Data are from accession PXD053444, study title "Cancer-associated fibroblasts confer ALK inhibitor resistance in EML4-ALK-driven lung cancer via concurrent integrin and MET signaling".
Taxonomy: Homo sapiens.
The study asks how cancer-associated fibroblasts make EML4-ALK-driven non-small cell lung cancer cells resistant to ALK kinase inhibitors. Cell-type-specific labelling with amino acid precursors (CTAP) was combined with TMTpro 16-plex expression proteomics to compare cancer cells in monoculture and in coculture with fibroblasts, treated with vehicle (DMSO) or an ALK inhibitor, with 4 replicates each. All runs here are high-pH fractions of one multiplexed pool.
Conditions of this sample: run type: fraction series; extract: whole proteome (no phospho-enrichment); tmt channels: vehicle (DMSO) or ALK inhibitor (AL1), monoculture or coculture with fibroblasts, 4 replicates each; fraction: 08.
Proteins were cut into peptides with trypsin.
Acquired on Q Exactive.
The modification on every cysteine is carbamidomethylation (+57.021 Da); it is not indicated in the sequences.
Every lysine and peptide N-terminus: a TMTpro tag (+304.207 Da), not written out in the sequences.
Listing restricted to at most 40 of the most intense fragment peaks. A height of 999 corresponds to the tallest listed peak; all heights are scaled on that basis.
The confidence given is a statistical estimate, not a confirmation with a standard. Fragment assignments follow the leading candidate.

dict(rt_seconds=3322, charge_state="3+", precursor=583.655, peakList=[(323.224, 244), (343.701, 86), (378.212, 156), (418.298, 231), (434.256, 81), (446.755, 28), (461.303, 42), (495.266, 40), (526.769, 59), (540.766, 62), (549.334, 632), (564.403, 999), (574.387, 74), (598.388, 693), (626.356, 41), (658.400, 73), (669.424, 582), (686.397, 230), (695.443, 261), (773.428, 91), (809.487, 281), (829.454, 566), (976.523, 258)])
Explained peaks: y2 = 598.388, b2 = 549.334, y3 = 669.424, y4 = 829.454, y5 = 976.523, b1 = 418.298, b3 = 686.397, b4-H2O 2+ = 378.212, b4 = 773.428, b3 2+ = 343.701, a3 = 658.400, b6 2+ = 540.766
Sequence: LMHSFCAFK
Est. probability: 0.99
Share of listed intensity explained: 63% | Backbone bonds with an ion: 7 of 8 | Protein match: Tissue factor pathway inhibitor (TFPI, P10646) | Protein positions: 49-57 | Precursor neutral mass: 1747.943 Da | Order not fixed by the main ion series: F8-K9